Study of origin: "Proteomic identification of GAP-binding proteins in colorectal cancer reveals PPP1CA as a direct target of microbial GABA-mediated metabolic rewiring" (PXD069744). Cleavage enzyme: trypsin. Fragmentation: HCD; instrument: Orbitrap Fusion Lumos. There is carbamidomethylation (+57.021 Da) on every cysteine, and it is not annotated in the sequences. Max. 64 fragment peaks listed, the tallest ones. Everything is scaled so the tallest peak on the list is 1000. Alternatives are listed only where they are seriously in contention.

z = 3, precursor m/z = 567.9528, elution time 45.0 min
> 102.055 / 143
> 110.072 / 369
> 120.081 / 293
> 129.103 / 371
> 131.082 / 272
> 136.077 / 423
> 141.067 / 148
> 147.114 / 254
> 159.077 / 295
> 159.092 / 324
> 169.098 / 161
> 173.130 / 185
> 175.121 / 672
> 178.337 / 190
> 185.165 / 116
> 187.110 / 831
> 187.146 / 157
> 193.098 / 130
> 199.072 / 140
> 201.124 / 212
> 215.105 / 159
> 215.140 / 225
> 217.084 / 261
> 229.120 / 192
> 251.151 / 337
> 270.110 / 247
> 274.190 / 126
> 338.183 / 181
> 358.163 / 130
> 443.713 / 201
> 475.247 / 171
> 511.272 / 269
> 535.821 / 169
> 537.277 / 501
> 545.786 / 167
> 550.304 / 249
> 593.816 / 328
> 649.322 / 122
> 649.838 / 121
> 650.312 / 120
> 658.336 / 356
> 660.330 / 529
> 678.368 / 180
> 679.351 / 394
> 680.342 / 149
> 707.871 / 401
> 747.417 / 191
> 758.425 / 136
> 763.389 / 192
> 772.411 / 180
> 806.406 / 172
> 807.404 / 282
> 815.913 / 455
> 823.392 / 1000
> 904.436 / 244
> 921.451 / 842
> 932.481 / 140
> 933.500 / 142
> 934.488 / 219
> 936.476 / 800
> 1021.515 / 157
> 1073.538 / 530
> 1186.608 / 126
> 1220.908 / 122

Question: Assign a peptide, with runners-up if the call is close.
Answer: ASEVQ[Deamidated]LHLYGQHYR
Assignment confidence: confident

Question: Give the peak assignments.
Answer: y6+ (823.392), y7+ (936.476), y1+ (175.121), y8+ (1073.538), y5+ (660.330), y8++ (537.277), y13++ (815.913), immonium Y (136.077), y11++ (707.871), immonium H (110.072), y10++ (658.336), int. LH (251.151), y9++ (593.816), b2+ (159.077), y13-NH3++ (807.404), a2+ (131.082), int. SE (217.084), b3-H2O+ (270.110), int. EV-CO (201.124), int. EV (229.120), y12-H2O++ (763.389), y2+ (338.183), y3+ (475.247), b2-H2O+ (141.067), immonium E (102.055), int. SE-H2O (199.072), int. EVQ[Deamidated] (358.163), y9+ (1186.608)

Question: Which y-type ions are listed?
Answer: y1, y2, y3, y5, y6, y7, y8, y9, y10, y11 and y13.